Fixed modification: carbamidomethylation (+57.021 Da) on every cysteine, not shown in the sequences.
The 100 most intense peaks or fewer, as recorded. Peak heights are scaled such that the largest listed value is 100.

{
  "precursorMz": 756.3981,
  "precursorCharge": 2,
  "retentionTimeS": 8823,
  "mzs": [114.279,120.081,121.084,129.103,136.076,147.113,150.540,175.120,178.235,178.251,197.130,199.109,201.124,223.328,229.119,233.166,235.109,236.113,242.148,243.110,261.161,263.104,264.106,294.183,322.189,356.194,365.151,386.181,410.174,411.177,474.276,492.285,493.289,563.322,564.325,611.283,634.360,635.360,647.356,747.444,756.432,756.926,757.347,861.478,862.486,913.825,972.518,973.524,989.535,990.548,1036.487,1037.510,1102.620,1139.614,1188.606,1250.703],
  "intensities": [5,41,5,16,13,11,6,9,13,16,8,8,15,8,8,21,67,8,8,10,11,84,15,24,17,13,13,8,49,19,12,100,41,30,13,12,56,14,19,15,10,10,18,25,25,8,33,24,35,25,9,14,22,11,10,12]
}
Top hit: DFFIQNIAAPTFK, 0.99
Modified residues: none
Calculated monoisotopic mass: 1510.7820 Da
Matched intensity: 64%
Backbone bonds with an ion: 8 of 12
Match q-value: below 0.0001
Protein: Hemicentin (him-4, G5EG33)
Position in protein: 1817-1829
Protein's organism: Caenorhabditis elegans
Precursor neutral mass: 1510.782 Da
Fragment annotation: 120.081 imm. F, 121.084 imm. F 13C, 129.103 y(1)-H2O, 147.113 y(1), 199.109 PT internal, 233.166 FI-CO internal, 235.109 a(2), 236.113 a(2) 13C, 243.110 QN internal, 261.161 FI internal, 263.104 b(2), 264.106 b(2) 13C, 294.183 y(2), 356.194 IQN internal, 410.174 b(3), 411.177 b(3) 13C, 474.276 y(4)-H2O, 492.285 y(4), 493.289 y(4) 13C, 563.322 y(5), 564.325 y(5) 13C, 634.360 y(6), 635.360 y(6) 13C, 747.444 y(7), 972.518 y(9)-NH3, 973.524 y(9)-NH3 13C

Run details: The sample was sourced from Caenorhabditis elegans. Experimental condition: material: whole body; genotype: wild type; treatment: Pseudomonas lurida MYb11; time: 12 h post L4 (young adult); medium: peptone-free medium plates. The digesting enzyme was trypsin. Tandem mass spectra were obtained on Orbitrap Fusion Lumos by means of HCD fragmentation.